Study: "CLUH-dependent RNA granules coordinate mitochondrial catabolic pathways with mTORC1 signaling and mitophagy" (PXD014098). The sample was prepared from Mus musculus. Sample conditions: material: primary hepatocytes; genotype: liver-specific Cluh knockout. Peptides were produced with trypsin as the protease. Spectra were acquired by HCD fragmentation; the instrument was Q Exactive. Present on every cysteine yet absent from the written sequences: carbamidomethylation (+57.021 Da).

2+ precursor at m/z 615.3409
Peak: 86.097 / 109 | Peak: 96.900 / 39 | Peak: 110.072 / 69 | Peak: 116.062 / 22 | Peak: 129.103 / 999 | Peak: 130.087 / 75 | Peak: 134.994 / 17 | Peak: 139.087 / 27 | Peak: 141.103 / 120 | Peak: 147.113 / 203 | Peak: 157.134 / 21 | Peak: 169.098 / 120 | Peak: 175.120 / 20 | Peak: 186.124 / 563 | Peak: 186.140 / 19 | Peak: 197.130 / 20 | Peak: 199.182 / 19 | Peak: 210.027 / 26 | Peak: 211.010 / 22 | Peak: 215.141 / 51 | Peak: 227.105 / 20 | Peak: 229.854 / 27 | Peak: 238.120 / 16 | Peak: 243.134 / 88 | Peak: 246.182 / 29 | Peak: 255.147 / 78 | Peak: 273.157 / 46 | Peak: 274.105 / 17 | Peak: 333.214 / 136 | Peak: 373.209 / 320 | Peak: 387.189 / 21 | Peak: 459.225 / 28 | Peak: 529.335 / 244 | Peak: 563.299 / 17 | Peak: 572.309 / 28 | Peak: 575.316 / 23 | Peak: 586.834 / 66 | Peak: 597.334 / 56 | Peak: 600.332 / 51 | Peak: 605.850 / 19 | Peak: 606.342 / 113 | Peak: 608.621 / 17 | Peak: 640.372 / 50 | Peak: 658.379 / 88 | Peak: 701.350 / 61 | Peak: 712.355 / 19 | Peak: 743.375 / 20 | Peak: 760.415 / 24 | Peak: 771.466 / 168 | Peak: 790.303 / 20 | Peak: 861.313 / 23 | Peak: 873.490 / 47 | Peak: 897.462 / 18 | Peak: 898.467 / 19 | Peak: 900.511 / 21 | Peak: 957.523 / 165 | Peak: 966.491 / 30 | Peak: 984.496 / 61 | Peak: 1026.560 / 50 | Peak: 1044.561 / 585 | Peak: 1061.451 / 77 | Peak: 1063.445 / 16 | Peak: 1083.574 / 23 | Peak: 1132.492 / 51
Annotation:
  86.097 immonium L/I
  129.103 y_1-H2O
  130.087 y_1-NH3
  147.113 y_1
  169.098 b_2-NH3
  186.124 b_2
  197.130 int. PV
  215.141 int. EI-CO
  227.105 int. EP
  243.134 int. EI
  246.182 y_2
  255.147 b_3-H2O
  273.157 b_3
  274.105 int. SGE
  333.214 y_3
  387.189 int. SGEI
  459.225 b_5
  529.335 y_5
  572.309 b_6
  586.834 y_11²⁺
  606.342 prec-H2O²⁺
  640.372 y_6-H2O
  658.379 y_6
  701.350 b_7
  771.466 y_7
  897.462 b_9
  898.467 b_9 M+1
  900.511 y_8
  957.523 y_9
  966.491 b_10-H2O
  984.496 b_10
  1026.560 y_10-H2O
  1044.561 y_10
  1083.574 b_11
Interpretation: GKSGEIEPVSVK 99%
Modified residues: none; Elemental formula: C53H92N14O19; Precursor mass error: +0.8 ppm; Backbone bonds with an ion: 10 of 11; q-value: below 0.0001; Precursor neutral mass: 1228.667 Da